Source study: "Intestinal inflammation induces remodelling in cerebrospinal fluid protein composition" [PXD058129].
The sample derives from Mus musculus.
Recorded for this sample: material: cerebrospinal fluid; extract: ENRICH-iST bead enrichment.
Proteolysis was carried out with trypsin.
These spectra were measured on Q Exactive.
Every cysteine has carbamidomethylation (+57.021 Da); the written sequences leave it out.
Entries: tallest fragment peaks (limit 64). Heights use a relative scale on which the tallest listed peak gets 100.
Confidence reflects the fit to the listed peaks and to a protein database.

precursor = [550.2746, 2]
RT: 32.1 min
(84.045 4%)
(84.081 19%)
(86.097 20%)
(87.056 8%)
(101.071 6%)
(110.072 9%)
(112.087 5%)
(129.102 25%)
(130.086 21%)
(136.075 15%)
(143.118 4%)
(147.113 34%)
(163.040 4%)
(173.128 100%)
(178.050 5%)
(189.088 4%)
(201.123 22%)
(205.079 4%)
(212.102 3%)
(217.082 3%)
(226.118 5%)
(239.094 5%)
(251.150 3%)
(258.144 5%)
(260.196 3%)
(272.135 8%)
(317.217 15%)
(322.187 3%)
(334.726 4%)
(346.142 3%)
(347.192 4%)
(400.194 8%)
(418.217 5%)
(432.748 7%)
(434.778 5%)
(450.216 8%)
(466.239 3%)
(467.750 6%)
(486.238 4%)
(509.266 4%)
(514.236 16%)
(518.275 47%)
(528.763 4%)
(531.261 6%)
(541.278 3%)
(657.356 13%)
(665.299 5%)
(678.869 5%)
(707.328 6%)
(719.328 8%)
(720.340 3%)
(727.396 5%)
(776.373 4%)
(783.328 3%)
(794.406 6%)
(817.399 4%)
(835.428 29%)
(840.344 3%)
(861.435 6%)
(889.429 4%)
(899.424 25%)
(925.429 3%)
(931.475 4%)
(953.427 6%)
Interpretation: TVGQLM(+15.99)DGLK + a sodium ion in place of a proton (+21.982 Da) (site open)
Conf.: fairly confident, 90%
Protein match: Autotaxin (Enpp2, Q9R1E6)
Ion assignments:
y1: 147.113
y2: 260.196
y3: 317.217
y8: 899.424
y8(2+): 450.216
b2: 201.123
b3: 258.144
b7: 783.328
b8: 840.344
b9: 953.427
y1-H2O: 129.102
y1-NH3: 130.086
y8-CH4SO: 835.428
y8-CH4SO(2+): 418.217
b7-CH4SO: 719.328
a2: 173.128
parent-CH4SO(2+): 518.275
Imm-Q-NH3: 84.045
Imm-K-NH3: 84.081
Imm-L/I: 86.097
Imm-Q: 101.071